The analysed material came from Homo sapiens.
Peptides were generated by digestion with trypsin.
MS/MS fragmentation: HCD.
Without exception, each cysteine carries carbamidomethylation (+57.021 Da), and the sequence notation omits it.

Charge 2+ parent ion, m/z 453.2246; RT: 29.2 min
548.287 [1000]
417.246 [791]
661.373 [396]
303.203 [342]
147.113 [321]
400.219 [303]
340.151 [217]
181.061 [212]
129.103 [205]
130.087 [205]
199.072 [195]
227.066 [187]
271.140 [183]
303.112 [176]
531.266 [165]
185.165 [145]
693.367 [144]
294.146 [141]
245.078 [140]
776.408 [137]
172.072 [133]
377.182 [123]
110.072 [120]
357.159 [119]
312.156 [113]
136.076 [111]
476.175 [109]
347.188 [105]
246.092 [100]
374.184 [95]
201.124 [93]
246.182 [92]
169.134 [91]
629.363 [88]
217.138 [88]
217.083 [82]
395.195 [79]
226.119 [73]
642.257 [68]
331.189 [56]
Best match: EDLMNGVK
Posterior probability: 99%
Alternative assignments: none found
Calculated monoisotopic mass: 904.4324 Da
Precursor mass error: +2.5 ppm
Intensity explained: 68%
Backbone bonds with an ion: 6 of 7
Protein: N(6)-adenine-specific methyltransferase METTL4 (METTL4, Q8N3J2)
Protein positions: 115-122
Species: Homo sapiens
Observed mass: 904.435 Da
Order not shown by the fragments: E1-D2
Fragment matches: y1-H2O at 129.103, y1-NH3 at 130.087, y1 at 147.113, int NG at 172.072, a2 at 217.083, b2-H2O at 227.066, b2 at 245.078, int MN at 246.092, y2 at 246.182, int NGV at 271.140, int MNG at 303.112, y3 at 303.203, y6^2+ at 331.189, b3-H2O at 340.151, y4-NH3 at 400.219, y4 at 417.246, y5-NH3 at 531.266, y5 at 548.287, b6-H2O at 642.257, y6 at 661.373